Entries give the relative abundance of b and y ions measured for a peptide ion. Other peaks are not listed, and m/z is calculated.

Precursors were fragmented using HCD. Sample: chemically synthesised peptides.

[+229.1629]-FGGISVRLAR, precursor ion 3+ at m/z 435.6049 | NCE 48
175.119	100	y1
246.156	22	y2
258.174	2	y4^2
307.708	4	y5^2
359.240	32	y3
377.239	30	b1
407.767	1	y7^2
434.260	52	b2
436.277	4	y8^2
464.788	8	y9^2
473.787	4	b7^2
491.282	96	b3
604.366	13	b4
691.398	7	b5
701.442	1	y6
790.466	1	b6
928.569	1	y9

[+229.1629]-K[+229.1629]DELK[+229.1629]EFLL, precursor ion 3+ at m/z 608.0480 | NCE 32
132.102	4	y1
245.186	8	y2
294.218	8	b1^2
351.731	100	b2^2
416.252	28	b3^2
472.794	12	b4^2
651.423	8	b5^2
702.455	4	b2
715.945	12	b6^2
789.479	12	b7^2
846.021	6	b8^2
878.555	8	y5
991.639	6	y6
1120.682	16	y7

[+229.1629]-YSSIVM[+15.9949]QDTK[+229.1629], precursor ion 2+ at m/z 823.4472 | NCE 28
376.276	20	y1
393.234	33	b1
477.323	100	y2
480.266	17	b2
567.298	19	b3
592.350	12	y3
680.382	30	b4
720.409	12	y4
779.450	32	b5
867.444	9	y5
926.485	4	b6
966.513	7	y6
1054.544	2	b7
1079.597	2	y7
1166.629	2	y8
1169.571	12	b8
1253.661	5	y9
1270.619	2	b9

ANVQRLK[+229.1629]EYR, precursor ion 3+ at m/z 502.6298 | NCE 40
175.119	57	y1
186.087	54	b2
285.156	9	b3
338.182	100	y2
412.745	5	y4^2
467.225	6	y3
469.287	19	y5^2
520.332	7	b7^2
569.315	5	b5
584.854	39	b8^2
611.367	6	y7^2
660.901	6	y8^2
682.399	3	b6
717.923	6	y9^2

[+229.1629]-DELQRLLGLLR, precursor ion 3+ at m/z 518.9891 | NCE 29
175.119	100	y1
345.197	25	b1
436.245	50	b5^2
458.309	25	y4
474.240	25	b2
541.364	25	y9^2
605.885	25	y10^2
634.382	50	b9^2
690.924	50	b10^2

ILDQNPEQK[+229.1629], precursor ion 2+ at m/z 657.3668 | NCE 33
227.175	10	b2
342.202	7	b3
365.718	17	y4^2
376.276	20	y1
422.740	4	y5^2
470.261	6	b4
504.334	16	y2
584.304	8	b5
633.377	8	y3
730.430	100	y4
844.473	16	y5
972.531	3	y6
1087.558	5	y7

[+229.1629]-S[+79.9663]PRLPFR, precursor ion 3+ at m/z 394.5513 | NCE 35
175.119	17	y1
210.124	3	y3^2
322.187	2	y2
325.665	11	b3^2
344.716	3	y5^2
382.207	3	b4^2
393.243	100	y6^2
397.169	20	b1
419.240	22	y3
532.324	11	y4

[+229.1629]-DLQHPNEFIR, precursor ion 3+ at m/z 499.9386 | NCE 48
175.119	29	y1
288.203	6	y2
345.197	100	b1
362.203	2	b4^2
435.271	12	y3
458.281	51	b2
564.314	7	y4
586.340	40	b3
662.348	2	b9^2
678.357	17	y5
723.399	3	b4
775.410	14	y6

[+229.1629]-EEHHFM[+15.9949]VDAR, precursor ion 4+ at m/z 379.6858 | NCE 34
175.119	24	y1
246.156	100	y2
254.796	1	b4^3
304.147	2	y5^2
313.161	6	b3^2
352.831	1	b6^3
359.213	15	b1
361.183	47	y3
381.690	79	b4^2
446.211	3	y7^2
455.224	27	b5^2
460.251	15	y4
488.255	30	b2
528.742	9	b6^2
625.314	79	b3
762.373	4	b4

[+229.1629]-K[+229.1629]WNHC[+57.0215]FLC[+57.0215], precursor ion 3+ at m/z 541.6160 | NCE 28
179.048	81	y1
292.133	32	y2
294.218	1	b1^2
439.201	3	y3
512.808	41	b4^2
587.428	1	b1
592.824	60	b5^2
599.232	2	y4
666.358	100	b6^2
722.900	72	b7^2

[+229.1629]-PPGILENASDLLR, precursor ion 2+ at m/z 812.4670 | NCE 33
175.119	60	y1
288.203	6	y2
327.223	10	b1
401.287	100	y3
424.276	1	b2
481.297	9	b3
516.314	4	y4
594.381	23	b4
649.359	2	y12^2
674.383	4	y6
707.465	16	b5
788.426	17	y7
836.508	17	b6
917.469	6	y8
950.551	6	b7
1021.588	4	b8
1030.553	9	y9
1108.620	3	b9
1143.637	2	y10
1200.658	6	y11
1223.647	33	b10
1297.711	36	y12
1336.731	6	b11
1449.815	7	b12